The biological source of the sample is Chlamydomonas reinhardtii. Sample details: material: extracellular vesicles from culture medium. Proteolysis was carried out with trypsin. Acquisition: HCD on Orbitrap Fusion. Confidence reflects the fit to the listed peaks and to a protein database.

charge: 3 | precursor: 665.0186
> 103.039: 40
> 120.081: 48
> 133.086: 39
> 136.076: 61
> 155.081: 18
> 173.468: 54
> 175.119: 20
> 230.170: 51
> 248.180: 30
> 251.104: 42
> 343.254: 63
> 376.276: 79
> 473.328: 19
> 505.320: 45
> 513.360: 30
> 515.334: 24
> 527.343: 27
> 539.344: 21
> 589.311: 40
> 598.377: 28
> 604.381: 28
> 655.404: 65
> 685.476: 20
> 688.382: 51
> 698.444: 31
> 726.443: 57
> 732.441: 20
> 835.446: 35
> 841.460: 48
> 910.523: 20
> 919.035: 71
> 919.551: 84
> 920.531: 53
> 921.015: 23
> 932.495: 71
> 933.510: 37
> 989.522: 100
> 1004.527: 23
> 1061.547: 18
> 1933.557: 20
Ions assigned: 120.081 immonium F, 136.076 immonium Y, 155.081 GP internal, 175.119 y1, 230.170 whole tag, 343.254 b1, 527.343 b3, 589.311 y4, 598.377 b4, 655.404 b5, 688.382 y5, 698.444 a6, 726.443 b6, 835.446 y6, 841.460 b7, 932.495 y7, 989.522 y8, 1004.527 b8, 1061.547 b9
Likeliest peptide: [+229.1629]-IPSAGAN[+0.9840]YGPFVEWVR (firm)
Elemental formula: C91[13C]4H138N21[15N]O25 | Matched intensity: 52% | Cleavages seen: 12 of 15 | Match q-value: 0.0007 | Source protein: Flagellar associated protein (CHLRE_02g077750v5, A0A2K3E094) | Protein positions: 735-750 | Organism: Chlamydomonas reinhardtii | Observed mass: 1992.034 Da | Order not shown by the fragments: P2-S3, E13-V15